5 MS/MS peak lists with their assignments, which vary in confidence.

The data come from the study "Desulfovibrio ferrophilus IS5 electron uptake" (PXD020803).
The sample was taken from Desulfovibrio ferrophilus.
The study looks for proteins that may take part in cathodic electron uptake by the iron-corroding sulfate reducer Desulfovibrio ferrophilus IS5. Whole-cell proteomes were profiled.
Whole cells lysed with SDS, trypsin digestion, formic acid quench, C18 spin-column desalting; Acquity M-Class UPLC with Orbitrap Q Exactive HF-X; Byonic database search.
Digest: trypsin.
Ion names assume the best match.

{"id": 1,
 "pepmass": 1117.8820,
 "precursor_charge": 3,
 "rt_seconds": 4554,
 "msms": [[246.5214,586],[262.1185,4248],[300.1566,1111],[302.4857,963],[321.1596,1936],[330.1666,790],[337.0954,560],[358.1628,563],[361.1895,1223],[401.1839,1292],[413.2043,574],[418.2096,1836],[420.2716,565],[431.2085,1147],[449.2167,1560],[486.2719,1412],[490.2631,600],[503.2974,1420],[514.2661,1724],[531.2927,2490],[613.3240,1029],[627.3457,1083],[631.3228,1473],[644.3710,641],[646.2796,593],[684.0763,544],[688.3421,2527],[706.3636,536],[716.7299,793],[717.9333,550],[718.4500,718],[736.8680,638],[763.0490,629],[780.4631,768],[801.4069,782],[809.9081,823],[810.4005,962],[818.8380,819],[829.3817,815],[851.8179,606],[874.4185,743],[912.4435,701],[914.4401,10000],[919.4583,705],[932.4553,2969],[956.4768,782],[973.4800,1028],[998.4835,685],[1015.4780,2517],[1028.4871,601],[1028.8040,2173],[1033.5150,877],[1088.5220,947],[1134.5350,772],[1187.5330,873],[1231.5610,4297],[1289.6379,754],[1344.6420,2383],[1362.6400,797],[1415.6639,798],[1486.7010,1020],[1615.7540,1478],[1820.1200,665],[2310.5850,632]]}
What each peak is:
mz,ion
262.12,b2
300.16,internal-VEA
321.16,y2
330.17,internal-SLE
358.16,internal-EVE
361.19,b3
401.18,b4-NH3
418.21,b4
431.21,y3-H2O
449.22,y3
503.30,a5
514.27,b5-NH3
531.29,b5
627.35,b6-NH3
631.32,y5-H2O
644.37,b6
688.34,y6-H2O
706.36,y6
874.42,b8
914.44,y8-H2O
932.46,y8
956.48,b9-NH3
973.48,b9
1015.48,y9-H2O
1033.52,y9
1134.54,y10
1231.56,y11-H2O
1289.64,b12
1344.64,y12-H2O
1362.64,y12
1415.66,y13-H2O
1486.70,y14-H2O
1615.75,y15-H2O
Possible peptides:
  FNVGIIDDVTNTSLEVEAALDTTPEGTVQC[+71.0371]K isolated at M+1, probability 0.85
Source protein: Pyruvate:ferredoxin oxidoreductase (DFE_3289, A0A2Z6B3I9)

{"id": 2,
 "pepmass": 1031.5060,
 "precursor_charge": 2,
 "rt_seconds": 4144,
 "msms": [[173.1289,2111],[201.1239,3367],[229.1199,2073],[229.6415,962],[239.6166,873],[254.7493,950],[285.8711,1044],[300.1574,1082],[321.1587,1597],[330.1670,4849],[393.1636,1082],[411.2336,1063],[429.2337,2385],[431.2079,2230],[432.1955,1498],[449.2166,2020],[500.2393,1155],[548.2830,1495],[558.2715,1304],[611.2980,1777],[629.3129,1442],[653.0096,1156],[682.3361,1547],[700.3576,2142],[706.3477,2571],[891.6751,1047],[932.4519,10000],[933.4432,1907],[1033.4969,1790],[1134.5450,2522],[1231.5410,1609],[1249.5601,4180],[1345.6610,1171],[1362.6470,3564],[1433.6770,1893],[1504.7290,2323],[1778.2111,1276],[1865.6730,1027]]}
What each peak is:
mz,ion
173.13,a2
201.12,b2
229.12,internal-EV
300.16,internal-VEA
321.16,y2
330.17,b3
429.23,b4
431.21,y3-H2O
432.20,y3-NH3
449.22,y3
548.28,y4
558.27,b5
611.30,b6-H2O
629.31,b6
682.34,b7-H2O
700.36,b7
706.35,y6
932.45,y8
1033.50,y9
1134.55,y10
1231.54,y11-H2O
1249.56,y11
1362.65,y12
1433.68,y13
1504.73,y14
Possible peptides:
  SLEVEAALDTTPEGTVQC[+71.0371]K, probability 0.90
Source protein: Pyruvate:ferredoxin oxidoreductase (DFE_3289, A0A2Z6B3I9)

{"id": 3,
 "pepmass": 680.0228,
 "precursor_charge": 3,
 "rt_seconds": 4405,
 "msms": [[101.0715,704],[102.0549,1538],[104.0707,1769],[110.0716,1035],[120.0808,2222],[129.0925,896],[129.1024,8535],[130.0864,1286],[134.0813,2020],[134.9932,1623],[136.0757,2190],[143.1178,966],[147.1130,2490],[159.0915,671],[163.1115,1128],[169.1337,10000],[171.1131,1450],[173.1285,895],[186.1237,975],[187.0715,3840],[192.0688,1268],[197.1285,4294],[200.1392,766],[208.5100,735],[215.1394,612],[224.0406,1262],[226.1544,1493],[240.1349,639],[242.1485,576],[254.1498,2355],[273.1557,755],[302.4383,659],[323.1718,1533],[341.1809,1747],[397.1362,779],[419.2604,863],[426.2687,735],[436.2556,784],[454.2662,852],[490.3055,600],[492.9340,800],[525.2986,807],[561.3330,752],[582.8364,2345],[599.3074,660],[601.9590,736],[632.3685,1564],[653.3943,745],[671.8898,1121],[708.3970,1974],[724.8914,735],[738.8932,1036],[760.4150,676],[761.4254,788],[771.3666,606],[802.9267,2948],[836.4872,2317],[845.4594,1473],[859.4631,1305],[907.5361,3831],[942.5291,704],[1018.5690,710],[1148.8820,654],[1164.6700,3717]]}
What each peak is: -
Possible peptides: unidentified

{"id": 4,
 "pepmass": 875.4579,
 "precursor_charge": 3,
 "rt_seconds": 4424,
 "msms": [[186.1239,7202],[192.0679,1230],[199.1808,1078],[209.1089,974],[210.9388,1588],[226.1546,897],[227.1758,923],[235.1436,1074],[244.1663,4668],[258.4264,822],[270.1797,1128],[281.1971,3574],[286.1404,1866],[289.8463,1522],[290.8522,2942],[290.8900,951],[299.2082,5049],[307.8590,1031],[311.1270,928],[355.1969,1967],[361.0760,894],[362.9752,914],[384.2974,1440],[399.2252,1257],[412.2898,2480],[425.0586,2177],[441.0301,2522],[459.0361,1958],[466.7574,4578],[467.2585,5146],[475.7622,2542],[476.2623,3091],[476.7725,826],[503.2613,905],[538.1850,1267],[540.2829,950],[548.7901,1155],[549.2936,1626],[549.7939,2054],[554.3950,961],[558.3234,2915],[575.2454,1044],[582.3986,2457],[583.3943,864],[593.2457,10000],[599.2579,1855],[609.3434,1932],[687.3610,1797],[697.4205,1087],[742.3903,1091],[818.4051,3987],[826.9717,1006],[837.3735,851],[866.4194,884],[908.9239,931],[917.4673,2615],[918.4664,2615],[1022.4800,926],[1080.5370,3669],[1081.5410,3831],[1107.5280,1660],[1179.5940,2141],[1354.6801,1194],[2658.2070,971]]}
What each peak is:
mz,ion
186.12,b2
226.15,b5-H2O++
244.17,y2
281.20,b3-H2O
286.14,internal-GID
299.21,b3
355.20,y3-H2O
384.30,a4
399.23,internal-IGID
412.29,b4
558.32,y5
582.40,b6
687.36,y6
697.42,b7
818.41,y7
917.47,y8
918.47,y8 13C
1080.54,y9
1081.54,y9 13C
1179.59,y10
Possible peptides:
  GKIIGIDLGTTNSC[+71.0371]VYVMEGKEPK isolated at M+1, probability 0.90
Source protein: Chaperone protein DnaK (dnaK, A0A2Z6AVA5)

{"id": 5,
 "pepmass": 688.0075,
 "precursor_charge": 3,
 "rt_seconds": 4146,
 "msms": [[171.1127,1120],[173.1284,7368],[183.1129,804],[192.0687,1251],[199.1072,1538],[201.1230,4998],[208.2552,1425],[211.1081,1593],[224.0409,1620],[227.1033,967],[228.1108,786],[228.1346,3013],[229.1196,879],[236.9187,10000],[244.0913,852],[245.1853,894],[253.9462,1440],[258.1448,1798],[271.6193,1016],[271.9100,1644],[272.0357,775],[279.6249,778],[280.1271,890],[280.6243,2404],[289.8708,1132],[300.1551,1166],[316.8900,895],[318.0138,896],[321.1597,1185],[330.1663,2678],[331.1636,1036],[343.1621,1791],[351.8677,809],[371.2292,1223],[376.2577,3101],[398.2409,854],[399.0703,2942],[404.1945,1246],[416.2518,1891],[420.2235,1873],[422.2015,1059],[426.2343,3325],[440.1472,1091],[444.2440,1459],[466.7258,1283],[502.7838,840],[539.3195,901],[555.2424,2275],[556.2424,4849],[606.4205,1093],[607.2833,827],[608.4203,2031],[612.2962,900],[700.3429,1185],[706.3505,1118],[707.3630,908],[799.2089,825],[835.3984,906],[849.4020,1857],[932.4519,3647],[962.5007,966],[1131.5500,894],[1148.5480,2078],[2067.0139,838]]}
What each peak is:
mz,ion
173.13,a2
183.11,b2-H2O
201.12,b2
258.14,internal-GTV
300.16,internal-VEA
321.16,y2
330.17,b3
466.73,y8++
612.30,internal-PEGTVQ
700.34,b7
706.35,y6
835.40,y7
932.45,y8
Possible peptides:
  SLEVEAALDTTPEGTVQC[+71.0371]K, probability 0.90
Source protein: Pyruvate:ferredoxin oxidoreductase (DFE_3289, A0A2Z6B3I9)